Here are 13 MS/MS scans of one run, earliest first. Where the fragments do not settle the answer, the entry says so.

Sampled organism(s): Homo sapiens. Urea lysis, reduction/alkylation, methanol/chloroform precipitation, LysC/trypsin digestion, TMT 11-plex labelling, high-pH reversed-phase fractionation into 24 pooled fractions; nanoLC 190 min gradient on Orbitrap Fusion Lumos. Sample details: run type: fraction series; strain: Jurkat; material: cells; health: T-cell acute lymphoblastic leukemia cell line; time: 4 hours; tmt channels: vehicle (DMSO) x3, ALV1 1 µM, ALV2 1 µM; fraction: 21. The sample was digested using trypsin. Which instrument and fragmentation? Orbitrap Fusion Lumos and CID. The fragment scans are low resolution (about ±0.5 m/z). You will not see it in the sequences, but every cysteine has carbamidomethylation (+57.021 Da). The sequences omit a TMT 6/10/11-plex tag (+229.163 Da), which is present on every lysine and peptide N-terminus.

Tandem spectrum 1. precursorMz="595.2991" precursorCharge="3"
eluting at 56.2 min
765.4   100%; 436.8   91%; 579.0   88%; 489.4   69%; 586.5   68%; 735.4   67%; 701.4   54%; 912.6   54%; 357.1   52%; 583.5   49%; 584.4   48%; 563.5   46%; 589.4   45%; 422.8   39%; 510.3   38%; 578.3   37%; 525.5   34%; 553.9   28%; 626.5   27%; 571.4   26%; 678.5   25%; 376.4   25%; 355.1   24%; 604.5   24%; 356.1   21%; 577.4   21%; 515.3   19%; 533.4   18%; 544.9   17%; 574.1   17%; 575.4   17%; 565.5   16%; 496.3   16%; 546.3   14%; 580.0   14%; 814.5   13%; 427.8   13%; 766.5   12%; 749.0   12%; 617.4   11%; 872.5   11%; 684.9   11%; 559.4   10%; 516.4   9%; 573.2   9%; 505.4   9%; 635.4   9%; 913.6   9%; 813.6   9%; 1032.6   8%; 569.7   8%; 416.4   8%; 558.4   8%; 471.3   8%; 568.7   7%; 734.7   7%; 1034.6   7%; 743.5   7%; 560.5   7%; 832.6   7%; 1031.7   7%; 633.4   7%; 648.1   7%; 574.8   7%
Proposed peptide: SSESDHFSYVQLR
Confidence: near certain
Lower-ranked matches: none
Modified residues: only the fixed ones
Share of listed intensity explained: 43%
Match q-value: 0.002
Precursor neutral mass: 1782.875 Da
Marked peaks: {"y3 +QLR": 416.4, "y5 +YV": 678.5, "y6 +S": 765.4, "y7 +F": 912.6, "y8++ +H": 525.5, "y12++": 734.7, "b3 +SSE": 533.4, "b5 +SD": 735.4, "b6 +H": 872.5, "b6++": 436.8, "b7++ +F": 510.3, "b8++ +S": 553.9, "b9++ +Y": 635.4, "b10++ +V": 684.9, "b11++ +Q": 749.0, "y8-H2O": 1031.7, "b6-H2O++": 427.8, "b8-H2O++": 544.9, "a2": 376.4, "a3": 505.4, "y4 or b3-H2O": 515.3, "y10++ or b9-H2O++": 626.5, "parent-H2O+++": 589.4, "y6 13C": 766.5, "y7 13C": 913.6}

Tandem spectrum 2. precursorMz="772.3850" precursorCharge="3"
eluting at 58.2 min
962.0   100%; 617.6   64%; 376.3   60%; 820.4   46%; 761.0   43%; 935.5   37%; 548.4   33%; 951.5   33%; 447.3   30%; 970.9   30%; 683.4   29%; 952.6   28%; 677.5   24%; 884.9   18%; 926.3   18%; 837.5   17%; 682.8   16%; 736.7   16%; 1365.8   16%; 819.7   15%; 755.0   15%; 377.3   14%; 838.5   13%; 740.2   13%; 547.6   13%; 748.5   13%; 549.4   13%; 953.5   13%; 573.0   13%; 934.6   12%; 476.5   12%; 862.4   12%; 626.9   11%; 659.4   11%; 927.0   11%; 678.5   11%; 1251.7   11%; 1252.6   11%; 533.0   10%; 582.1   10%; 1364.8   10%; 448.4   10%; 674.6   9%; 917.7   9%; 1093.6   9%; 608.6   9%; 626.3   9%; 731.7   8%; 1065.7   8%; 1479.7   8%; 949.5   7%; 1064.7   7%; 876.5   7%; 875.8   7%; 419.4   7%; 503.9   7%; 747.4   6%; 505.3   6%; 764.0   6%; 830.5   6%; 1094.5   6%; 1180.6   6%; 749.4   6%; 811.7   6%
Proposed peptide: FQNENSGSSALNCETAK
Confidence: near certain
Lower-ranked matches: none
Modified residues: only the fixed ones
Share of listed intensity explained: 49%
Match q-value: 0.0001
Precursor neutral mass: 2314.133 Da
Marked peaks: {"y1 +K": 376.3, "y2 +A": 447.3, "y3 +T": 548.4, "y4 +E": 677.5, "y5 +C": 837.5, "y5++": 419.4, "y6 +N": 951.5, "y6++": 476.5, "y7 +L": 1064.7, "y7++": 533.0, "b2 +FQ": 505.3, "b4 +NE": 748.5, "b5 +N": 862.4, "b6 +S": 949.5, "b7++ +G": 503.9, "b8 +S": 1093.6, "b8++": 547.6, "b9 +S": 1180.6, "b10 +A": 1251.7, "b10++": 626.3, "b11 +L": 1364.8, "b11++": 682.8, "b12++ +N": 740.2, "b14++ +CE": 884.9, "b16++ +TA": 970.9, "y4-H2O": 659.4, "b10-H2O++": 617.6, "y2 13C": 448.4, "y3 13C": 549.4, "y4 13C": 678.5, "b4 13C": 749.4, "b8 13C": 1094.5}

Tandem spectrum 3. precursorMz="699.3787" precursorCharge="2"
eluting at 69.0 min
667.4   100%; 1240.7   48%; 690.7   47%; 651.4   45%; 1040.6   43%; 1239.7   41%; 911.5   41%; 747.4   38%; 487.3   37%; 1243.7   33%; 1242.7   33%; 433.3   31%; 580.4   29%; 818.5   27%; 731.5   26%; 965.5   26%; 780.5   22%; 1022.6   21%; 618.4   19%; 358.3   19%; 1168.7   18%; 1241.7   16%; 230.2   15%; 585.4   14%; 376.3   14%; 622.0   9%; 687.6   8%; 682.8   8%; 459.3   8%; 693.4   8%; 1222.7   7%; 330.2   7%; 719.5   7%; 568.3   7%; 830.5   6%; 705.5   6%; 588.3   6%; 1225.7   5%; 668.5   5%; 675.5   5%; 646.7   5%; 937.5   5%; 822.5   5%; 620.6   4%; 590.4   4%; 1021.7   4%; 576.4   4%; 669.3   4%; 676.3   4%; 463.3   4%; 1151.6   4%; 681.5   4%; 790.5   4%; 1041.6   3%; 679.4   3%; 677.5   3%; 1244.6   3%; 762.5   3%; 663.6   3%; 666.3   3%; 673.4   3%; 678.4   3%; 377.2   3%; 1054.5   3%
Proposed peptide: QEMEAFGK
Confidence: near certain
Lower-ranked matches: none
Modified residues: only the fixed ones
Share of listed intensity explained: 51%
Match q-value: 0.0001
Precursor neutral mass: 1396.743 Da
Marked peaks: {"y1 +K": 376.3, "y2 +G": 433.3, "y3 +F": 580.4, "y4 +A": 651.4, "y5 +E": 780.5, "y6 +M": 911.5, "y7 +E": 1040.6, "b1 +Q": 358.3, "b2 +E": 487.3, "b3 +M": 618.4, "b4 +E": 747.4, "b5 +A": 818.5, "b6 +F": 965.5, "y5-H2O": 762.5, "a1": 330.2, "a2": 459.3, "a3": 590.4, "a4": 719.5, "a5": 790.5, "a6": 937.5, "b7 or y7-H2O": 1022.6, "parent-H2O++": 690.7, "y1 13C": 377.2, "y7 13C": 1041.6}

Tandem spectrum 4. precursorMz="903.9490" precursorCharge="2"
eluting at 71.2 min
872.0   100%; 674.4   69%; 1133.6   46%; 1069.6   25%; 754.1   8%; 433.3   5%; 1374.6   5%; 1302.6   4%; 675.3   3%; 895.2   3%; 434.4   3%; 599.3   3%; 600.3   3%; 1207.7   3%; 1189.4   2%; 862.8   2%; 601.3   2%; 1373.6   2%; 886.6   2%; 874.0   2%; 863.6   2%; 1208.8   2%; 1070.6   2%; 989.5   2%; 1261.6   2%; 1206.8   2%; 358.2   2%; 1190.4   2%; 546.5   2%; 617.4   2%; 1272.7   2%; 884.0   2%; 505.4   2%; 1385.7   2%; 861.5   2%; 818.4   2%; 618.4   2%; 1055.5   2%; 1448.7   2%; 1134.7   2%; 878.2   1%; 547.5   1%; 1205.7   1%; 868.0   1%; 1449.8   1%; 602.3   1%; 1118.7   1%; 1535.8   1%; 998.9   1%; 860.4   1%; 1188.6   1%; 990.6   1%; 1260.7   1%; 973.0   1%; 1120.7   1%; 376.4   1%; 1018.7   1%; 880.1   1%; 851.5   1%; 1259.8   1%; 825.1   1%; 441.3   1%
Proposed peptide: QM[Oxidation]PSESLDPAFSPR
Confidence: near certain
Lower-ranked matches: none
Modified residues: oxidation on M2
Share of listed intensity explained: 37%
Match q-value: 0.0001
Precursor neutral mass: 1805.883 Da
Marked peaks: {"y6": 674.4, "y9 +SLD": 989.5, "y12 +PSE": 1302.6, "b8": 1133.6, "parent-H2O++": 895.2, "y6 13C": 675.3, "y9 13C": 990.6, "b8 13C": 1134.7}

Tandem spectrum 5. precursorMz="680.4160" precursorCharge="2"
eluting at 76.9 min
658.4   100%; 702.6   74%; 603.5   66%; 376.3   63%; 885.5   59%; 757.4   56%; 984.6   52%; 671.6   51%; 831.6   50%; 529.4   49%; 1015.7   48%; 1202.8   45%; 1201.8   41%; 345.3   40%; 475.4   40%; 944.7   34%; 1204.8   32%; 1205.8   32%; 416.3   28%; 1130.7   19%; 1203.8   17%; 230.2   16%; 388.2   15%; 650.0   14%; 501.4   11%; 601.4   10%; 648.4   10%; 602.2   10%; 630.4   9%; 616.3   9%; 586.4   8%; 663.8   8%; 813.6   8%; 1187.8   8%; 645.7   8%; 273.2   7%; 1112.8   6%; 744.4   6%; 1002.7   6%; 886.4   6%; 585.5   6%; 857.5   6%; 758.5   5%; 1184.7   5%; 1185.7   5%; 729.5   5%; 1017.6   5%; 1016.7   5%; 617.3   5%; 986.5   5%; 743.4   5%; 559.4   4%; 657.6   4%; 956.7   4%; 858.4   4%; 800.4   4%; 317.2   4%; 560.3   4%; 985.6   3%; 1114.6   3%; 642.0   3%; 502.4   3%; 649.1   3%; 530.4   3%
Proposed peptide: DALEVQVK
Confidence: near certain
Lower-ranked matches: none
Modified residues: only the fixed ones
Share of listed intensity explained: 71%
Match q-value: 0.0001
Precursor neutral mass: 1358.817 Da
Marked peaks: {"y1 +K": 376.3, "y2 +V": 475.4, "y3 +Q": 603.5, "y4 +V": 702.6, "y5 +E": 831.6, "y6 +L": 944.7, "y7 +A": 1015.7, "b1 +D": 345.3, "b2 +A": 416.3, "b3 +L": 529.4, "b4 +E": 658.4, "b5 +V": 757.4, "b6 +Q": 885.5, "b7 +V": 984.6, "y3-H2O": 585.5, "y3-NH3": 586.4, "y5-H2O": 813.6, "a1": 317.2, "a2": 388.2, "a3": 501.4, "a4": 630.4, "a5": 729.5, "a6": 857.5, "a7": 956.7, "parent-H2O++": 671.6, "b3 13C": 530.4, "b5 13C": 758.5, "b6 13C": 886.4, "b7 13C": 985.6, "y7 13C": 1016.7}

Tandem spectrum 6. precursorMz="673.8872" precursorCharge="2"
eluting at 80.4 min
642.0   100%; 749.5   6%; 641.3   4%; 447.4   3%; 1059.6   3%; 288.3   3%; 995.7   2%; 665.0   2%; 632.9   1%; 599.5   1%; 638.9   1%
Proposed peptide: M[Oxidation]QAQLLELR
Confidence: toss-up
Lower-ranked matches: none
Precursor neutral mass: 1345.760 Da
Marked peaks: {"y2 +LR": 288.3, "b7": 1059.6}

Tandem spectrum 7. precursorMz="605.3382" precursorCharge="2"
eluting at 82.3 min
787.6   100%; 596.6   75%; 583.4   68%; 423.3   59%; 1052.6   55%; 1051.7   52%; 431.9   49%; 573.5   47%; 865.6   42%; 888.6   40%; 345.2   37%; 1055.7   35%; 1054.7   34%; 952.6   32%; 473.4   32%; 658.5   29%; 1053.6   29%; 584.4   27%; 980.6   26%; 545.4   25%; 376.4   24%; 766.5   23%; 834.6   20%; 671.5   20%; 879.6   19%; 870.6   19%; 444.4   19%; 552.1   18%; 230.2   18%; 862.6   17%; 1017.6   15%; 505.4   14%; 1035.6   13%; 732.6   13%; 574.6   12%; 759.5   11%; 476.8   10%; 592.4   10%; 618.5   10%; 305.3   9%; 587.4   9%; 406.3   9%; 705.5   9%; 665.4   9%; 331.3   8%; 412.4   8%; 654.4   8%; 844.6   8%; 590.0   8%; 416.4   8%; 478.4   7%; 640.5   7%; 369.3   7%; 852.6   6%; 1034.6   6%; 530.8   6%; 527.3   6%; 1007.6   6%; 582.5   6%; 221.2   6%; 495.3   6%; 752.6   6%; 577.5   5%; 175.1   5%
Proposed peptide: DVTLETFR
Confidence: near certain
Lower-ranked matches: none
Modified residues: only the fixed ones
Share of listed intensity explained: 41%
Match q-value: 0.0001
Precursor neutral mass: 1208.662 Da
Marked peaks: {"y1 +R": 175.1, "y3 +TF": 423.3, "y5 +LE": 665.4, "y6 +T": 766.5, "y7 +V": 865.6, "b1 +D": 345.2, "b2 +V": 444.4, "b3 +T": 545.4, "b4 +L": 658.5, "b5 +E": 787.6, "b6 +T": 888.6, "b7 +F": 1035.6, "y2-NH3": 305.3, "y3-NH3": 406.3, "b3-H2O": 527.3, "b4-H2O": 640.5, "b6-H2O": 870.6, "b7-H2O": 1017.6, "a2": 416.4, "a5": 759.5, "a7": 1007.6, "parent-H2O++": 596.6}

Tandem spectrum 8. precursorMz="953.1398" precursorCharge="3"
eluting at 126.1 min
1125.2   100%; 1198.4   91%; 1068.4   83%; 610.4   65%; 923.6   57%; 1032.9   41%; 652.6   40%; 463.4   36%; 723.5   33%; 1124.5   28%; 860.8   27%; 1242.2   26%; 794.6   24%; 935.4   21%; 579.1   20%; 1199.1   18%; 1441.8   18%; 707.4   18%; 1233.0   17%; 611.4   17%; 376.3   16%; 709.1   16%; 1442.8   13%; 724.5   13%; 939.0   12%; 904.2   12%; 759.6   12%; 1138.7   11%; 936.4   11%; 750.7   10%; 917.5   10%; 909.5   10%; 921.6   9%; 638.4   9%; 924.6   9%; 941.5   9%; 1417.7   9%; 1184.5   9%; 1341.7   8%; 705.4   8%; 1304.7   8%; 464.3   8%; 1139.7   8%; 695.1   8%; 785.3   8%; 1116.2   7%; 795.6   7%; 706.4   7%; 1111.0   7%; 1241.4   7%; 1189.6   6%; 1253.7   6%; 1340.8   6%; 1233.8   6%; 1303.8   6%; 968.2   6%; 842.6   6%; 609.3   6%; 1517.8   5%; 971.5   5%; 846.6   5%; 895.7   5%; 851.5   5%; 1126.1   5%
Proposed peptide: MHETNQGEFITSDSQEALFSK
Confidence: near certain
Lower-ranked matches: none
Modified residues: only the fixed ones
Share of listed intensity explained: 64%
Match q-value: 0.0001
Precursor neutral mass: 2856.398 Da
Marked peaks: {"y1 +K": 376.3, "y2 +S": 463.4, "y3 +F": 610.4, "y4 +L": 723.5, "y5 +A": 794.6, "y6 +E": 923.6, "y8 +SQ": 1138.7, "y9 +D": 1253.7, "y10 +S": 1340.8, "y11 +T": 1441.8, "b8++": 579.1, "b9 +F": 1303.8, "b9++": 652.6, "b10++ +I": 709.1, "b11 +T": 1517.8, "b11++": 759.6, "b13++ +SD": 860.8, "b14++ +S": 904.2, "b15++ +Q": 968.2, "b16++ +E": 1032.9, "b17++ +A": 1068.4, "b18++ +L": 1124.5, "b19++ +F": 1198.4, "b3-H2O": 609.3, "y2 13C": 464.3, "y3 13C": 611.4, "y4 13C": 724.5, "y5 13C": 795.6, "y6 13C": 924.6, "y8 13C": 1139.7, "y11 13C": 1442.8}

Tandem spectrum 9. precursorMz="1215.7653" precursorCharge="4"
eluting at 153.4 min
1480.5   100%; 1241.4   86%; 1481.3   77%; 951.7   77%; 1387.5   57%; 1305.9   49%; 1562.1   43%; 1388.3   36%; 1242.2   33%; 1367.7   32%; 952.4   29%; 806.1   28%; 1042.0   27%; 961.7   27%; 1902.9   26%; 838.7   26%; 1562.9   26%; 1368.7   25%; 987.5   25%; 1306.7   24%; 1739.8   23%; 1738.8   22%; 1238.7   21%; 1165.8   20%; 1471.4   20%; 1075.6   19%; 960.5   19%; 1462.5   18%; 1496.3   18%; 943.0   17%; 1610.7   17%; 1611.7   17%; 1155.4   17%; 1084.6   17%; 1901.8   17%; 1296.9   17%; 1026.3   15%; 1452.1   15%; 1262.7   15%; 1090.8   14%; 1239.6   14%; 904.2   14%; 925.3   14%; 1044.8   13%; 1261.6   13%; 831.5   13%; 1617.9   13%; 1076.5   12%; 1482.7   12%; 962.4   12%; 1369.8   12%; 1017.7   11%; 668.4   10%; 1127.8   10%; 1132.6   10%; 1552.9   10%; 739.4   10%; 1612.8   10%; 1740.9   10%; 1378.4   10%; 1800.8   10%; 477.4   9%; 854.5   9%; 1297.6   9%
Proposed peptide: SYGMYEDYENEQYGEYEGDEEEDMGKEDYDDFTK
Confidence: near certain
Lower-ranked matches: none
Modified residues: only the fixed ones
Share of listed intensity explained: 64%
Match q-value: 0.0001
Precursor neutral mass: 4859.032 Da
Marked peaks: {"y2 +TK": 477.4, "y4 +DF": 739.4, "y5 +D": 854.5, "y6 +Y": 1017.7, "y7 +D": 1132.6, "y8 +E": 1261.6, "y10++ +GK": 838.7, "y11++ +M": 904.2, "y12++ +D": 961.7, "y13++ +E": 1026.3, "y14++ +E": 1090.8, "y15++ +E": 1155.4, "y17++ +GD": 1241.4, "y18++ +E": 1305.9, "y19++ +Y": 1387.5, "y19+++": 925.3, "y21++ +GE": 1480.5, "y21+++": 987.5, "y22++ +Y": 1562.1, "y27+++": 1262.7, "b4": 668.4, "b5 +Y": 831.5, "b6 +E": 960.5, "b7 +D": 1075.6, "b8 +Y": 1238.7, "b9 +E": 1367.7, "b11 +NE": 1610.7, "b12 +Q": 1738.8, "b13 +Y": 1901.8, "b13++": 951.7, "y19-H2O++": 1378.4, "y21-H2O++": 1471.4, "y22-H2O++": 1552.9, "b7 13C": 1076.5, "b8 13C": 1239.6, "b9 13C": 1368.7, "b11 13C": 1611.7, "b12 13C": 1739.8}

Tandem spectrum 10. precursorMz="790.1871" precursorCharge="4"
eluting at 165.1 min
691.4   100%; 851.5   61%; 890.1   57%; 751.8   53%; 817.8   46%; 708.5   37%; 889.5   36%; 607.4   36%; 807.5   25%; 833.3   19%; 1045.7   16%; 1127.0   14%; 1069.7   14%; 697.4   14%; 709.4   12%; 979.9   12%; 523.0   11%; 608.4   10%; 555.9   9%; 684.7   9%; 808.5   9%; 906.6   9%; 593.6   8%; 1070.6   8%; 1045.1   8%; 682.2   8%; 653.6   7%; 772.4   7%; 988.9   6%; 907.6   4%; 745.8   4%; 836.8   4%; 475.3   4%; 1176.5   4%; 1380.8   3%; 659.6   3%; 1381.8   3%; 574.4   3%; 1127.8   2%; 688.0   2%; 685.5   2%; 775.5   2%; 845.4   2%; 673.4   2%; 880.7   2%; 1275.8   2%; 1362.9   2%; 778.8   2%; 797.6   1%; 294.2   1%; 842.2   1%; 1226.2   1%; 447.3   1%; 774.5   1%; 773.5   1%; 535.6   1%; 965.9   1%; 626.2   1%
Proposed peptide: RPPPAPAQPPEPEALPTIYVVTPTYAR
Confidence: very likely
Lower-ranked matches: none
Modified residues: only the fixed ones
Share of listed intensity explained: 54%
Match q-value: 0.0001
Precursor neutral mass: 3156.719 Da
Marked peaks: {"y5": 607.4, "y6 +T": 708.5, "y7 +V": 807.5, "y8 +V": 906.6, "y9 +Y": 1069.7, "y12 +PTI": 1380.8, "b8++": 523.0, "b11++ +PPE": 684.7, "b14++ +PEA": 833.3, "b15++ +L": 889.5, "b17++ +PT": 988.9, "b18++ +I": 1045.1, "b19++ +Y": 1127.0, "b20++ +V": 1176.5, "b4-H2O": 659.6, "y6-NH3 or y12++": 691.4, "b17-H2O++ or b17-NH3++": 979.9, "y5 13C": 608.4, "y6 13C": 709.4, "y7 13C": 808.5, "y8 13C": 907.6, "y9 13C": 1070.6, "y12 13C": 1381.8}

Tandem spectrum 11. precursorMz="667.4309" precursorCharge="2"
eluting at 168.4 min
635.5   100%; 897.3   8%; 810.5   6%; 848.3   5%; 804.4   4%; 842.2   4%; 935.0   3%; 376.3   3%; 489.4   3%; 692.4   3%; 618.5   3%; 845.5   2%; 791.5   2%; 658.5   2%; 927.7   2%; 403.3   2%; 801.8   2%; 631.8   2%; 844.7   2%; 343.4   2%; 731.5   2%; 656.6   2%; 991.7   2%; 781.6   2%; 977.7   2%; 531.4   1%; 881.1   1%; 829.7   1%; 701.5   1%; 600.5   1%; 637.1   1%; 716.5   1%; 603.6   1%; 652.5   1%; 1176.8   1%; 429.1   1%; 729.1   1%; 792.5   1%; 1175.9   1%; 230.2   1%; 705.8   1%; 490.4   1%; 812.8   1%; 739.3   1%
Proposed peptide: LM[Oxidation]LIELK
Confidence: very likely
Lower-ranked matches: none
Modified residues: oxidation on M2
Share of listed intensity explained: 5%
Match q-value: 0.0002
Precursor neutral mass: 1332.847 Da
Marked peaks: {"y1 +K": 376.3, "y2 +L": 489.4, "y3 +E": 618.5, "b5": 845.5}

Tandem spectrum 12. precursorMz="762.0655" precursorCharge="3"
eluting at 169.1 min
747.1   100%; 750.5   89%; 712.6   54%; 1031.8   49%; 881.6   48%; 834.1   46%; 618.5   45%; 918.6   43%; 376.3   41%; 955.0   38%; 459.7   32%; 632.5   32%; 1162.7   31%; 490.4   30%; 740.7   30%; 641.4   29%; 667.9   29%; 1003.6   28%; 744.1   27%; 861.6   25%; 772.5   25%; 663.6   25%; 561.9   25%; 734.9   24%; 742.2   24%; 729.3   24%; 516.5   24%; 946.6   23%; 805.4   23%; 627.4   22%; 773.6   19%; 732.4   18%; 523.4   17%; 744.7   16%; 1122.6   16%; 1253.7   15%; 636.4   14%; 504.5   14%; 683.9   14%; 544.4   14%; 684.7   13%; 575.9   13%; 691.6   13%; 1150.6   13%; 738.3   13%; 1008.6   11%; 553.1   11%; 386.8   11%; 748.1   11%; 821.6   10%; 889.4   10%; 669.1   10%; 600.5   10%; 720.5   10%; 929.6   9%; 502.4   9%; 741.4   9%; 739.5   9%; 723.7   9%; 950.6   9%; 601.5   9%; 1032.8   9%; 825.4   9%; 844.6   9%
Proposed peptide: QSVFNIIMNM[Oxidation]NEQNK
Confidence: near certain
Lower-ranked matches: none
Modified residues: oxidation on M10
Share of listed intensity explained: 41%
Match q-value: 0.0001
Precursor neutral mass: 2283.175 Da
Marked peaks: {"y1 +K": 376.3, "y2 +N": 490.4, "y3 +Q": 618.5, "y5 +NE": 861.6, "y6 +M[Oxidation]": 1008.6, "y7 +N": 1122.6, "y7++": 561.9, "y8 +M": 1253.7, "y8++": 627.4, "y9++ +I": 683.9, "y10++ +I": 740.7, "b3 +QSV": 544.4, "b5 +FN": 805.4, "b6 +I": 918.6, "b7 +I": 1031.8, "b8 +M": 1162.7, "b10++ +NM[Oxidation]": 712.6, "b12++ +NE": 834.1, "b14++ +QN": 955.0, "y3-H2O": 600.5, "a3 or b7++": 516.5, "b7 13C": 1032.8}

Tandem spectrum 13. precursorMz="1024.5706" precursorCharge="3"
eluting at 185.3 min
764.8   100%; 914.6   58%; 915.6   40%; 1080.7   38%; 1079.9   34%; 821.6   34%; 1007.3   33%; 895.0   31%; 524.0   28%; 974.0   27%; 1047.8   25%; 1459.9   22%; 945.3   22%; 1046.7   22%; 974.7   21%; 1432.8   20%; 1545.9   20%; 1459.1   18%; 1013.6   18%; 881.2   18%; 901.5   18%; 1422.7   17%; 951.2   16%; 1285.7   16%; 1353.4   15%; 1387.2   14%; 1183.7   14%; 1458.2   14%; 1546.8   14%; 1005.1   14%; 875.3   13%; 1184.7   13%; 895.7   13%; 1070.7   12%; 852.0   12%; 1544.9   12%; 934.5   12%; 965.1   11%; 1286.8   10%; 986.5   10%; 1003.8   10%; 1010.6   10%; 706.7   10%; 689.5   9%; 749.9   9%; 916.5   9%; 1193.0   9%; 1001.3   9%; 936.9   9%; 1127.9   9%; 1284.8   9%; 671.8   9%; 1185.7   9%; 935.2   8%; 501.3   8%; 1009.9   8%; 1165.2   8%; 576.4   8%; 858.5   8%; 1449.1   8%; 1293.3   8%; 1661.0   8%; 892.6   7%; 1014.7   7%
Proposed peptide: ASTSLKPPTADLFTGVLPNGYNPPR
Confidence: near certain
Lower-ranked matches: none
Modified residues: only the fixed ones
Share of listed intensity explained: 44%
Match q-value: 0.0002
Precursor neutral mass: 3070.690 Da
Marked peaks: {"y8": 914.6, "y11 +GVL": 1183.7, "y12 +T": 1284.8, "y14 +LF": 1544.9, "y19++": 1013.6, "y23+++": 895.7, "b4": 576.4, "b5 +L": 689.5, "b6 +K": 1046.7, "b6++": 524.0, "b11++": 764.8, "b13++ +LF": 895.0, "b14++ +T": 945.3, "b15++ +G": 974.0, "b17++ +VL": 1079.9, "b24++": 1449.1, "y9-NH3": 1010.6, "b17-H2O++": 1070.7, "y8 13C": 915.6, "y11 13C": 1184.7}